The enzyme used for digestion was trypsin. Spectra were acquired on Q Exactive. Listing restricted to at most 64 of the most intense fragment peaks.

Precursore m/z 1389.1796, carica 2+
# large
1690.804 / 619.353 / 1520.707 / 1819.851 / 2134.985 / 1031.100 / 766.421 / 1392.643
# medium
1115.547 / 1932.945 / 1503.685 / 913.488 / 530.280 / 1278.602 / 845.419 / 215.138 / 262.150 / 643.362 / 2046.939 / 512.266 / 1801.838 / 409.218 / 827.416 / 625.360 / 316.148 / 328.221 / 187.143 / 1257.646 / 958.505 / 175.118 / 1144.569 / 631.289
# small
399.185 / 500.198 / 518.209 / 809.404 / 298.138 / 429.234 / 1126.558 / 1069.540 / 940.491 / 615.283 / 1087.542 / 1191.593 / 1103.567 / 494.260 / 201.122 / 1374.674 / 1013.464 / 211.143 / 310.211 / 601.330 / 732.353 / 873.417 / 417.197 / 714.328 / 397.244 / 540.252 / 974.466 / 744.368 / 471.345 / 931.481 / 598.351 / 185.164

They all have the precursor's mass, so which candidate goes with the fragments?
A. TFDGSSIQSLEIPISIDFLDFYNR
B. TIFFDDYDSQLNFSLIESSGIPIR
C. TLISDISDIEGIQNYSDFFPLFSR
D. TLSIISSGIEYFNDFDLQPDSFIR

Select C (TLISDISDIEGIQNYSDFFPLFSR). Matching b and y ions: 5 for A, 2 for B, 23 for C and 2 for D.

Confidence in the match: near certain
Fragment assignments: y1 175.118, a2 187.143, int IS 201.122, int PL 211.143, b2 215.138, y2 262.150, int ISD-H2O 298.138, b3-H2O 310.211, int ISD 316.148, b3 328.221, b4-H2O 397.244, y3 409.218, int LISD 429.234, b5-H2O 512.266, b5 530.280, y5 619.353, b6-H2O 625.360, b6 643.362, y6 766.421, b8-H2O 827.416, b8 845.419, y7 913.488, b9-H2O 940.491, b9 958.505, b10-H2O 1069.540, b10 1087.542, y9 1115.547, b11-H2O 1126.558, b11 1144.569, b12 1257.646, y10 1278.602, y11 1392.643, y12-NH3 1503.685, y12 1520.707, y14 1690.804, y15-H2O 1801.838, y15 1819.851, y16 1932.945, y18 2134.985